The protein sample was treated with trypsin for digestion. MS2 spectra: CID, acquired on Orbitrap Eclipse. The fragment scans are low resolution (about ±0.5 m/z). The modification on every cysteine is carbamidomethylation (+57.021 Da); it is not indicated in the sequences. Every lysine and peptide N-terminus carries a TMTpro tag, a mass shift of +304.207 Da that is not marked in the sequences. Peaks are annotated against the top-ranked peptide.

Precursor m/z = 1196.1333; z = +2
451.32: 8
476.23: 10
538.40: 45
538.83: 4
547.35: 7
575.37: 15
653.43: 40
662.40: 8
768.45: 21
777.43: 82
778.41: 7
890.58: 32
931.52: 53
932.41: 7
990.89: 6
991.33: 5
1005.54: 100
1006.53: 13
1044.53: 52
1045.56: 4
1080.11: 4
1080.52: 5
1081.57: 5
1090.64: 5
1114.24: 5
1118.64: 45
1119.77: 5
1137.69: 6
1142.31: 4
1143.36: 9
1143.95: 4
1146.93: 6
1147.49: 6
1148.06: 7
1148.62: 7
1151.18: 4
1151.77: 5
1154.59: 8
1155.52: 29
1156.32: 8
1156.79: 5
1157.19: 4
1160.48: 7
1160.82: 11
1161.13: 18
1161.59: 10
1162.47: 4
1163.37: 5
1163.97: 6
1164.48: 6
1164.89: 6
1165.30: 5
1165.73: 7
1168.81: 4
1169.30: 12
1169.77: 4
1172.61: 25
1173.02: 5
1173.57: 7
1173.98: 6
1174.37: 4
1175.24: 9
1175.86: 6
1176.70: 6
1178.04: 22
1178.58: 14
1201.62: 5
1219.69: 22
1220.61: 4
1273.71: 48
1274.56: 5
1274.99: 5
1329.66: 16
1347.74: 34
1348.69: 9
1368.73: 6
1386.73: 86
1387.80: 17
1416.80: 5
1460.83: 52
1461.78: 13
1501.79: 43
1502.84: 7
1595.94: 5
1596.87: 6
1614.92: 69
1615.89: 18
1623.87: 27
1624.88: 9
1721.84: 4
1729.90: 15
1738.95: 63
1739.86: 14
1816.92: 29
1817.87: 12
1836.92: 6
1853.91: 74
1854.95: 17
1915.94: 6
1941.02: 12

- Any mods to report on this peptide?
  No, none.

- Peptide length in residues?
  Residue count: 16.

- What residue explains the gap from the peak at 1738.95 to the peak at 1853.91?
  The difference is 114.96, which corresponds to aspartate (D), residue mass 115.03.

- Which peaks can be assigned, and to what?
  y1 at 451.32; y2 at 538.40; y3 at 653.43; y4 at 768.45; y5 at 931.52; y6 at 1044.53; y7 at 1172.61; y8 at 1273.71; y9 at 1386.73; y10 at 1501.79; y11 at 1614.92; y12 at 1729.90; y13 at 1816.92; y14 at 1915.94; b2 at 476.23; b3 at 575.37; b4 at 662.40; b5 at 777.43; b6 at 890.58; b7 at 1005.54; b8 at 1118.64; b9 at 1219.69; b10 at 1347.74; b11 at 1460.83; b12 at 1623.87; b13 at 1738.95; b14 at 1853.91; b15 at 1941.02; y7-18 at 1154.59; y9-18 at 1368.73; y11-18 at 1596.87; b9-18 at 1201.62; b10-18 at 1329.66; b13-17 at 1721.84; b14-17 at 1836.92; a3 at 547.35; a8 at 1090.64; a12 at 1595.94; b5+i at 778.41; y5+i at 932.41; b7+i at 1006.53; y6+i at 1045.56; b8+i at 1119.77; b9+i at 1220.61; y8+i at 1274.56; b10+i at 1348.69; y9+i at 1387.80; b11+i at 1461.78; y10+i at 1502.84; y11+i at 1615.89; b12+i at 1624.88; b13+i at 1739.86; y13+i at 1817.87; b14+i at 1854.95

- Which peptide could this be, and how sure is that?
  GNVSDIDLTQLYDDSK
Conf.: 0.99
Other possibilities: -

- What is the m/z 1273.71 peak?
  For m/z 1273.71, the assignment is y8: the last 8 residues (TQLYDDSK), charge 1+.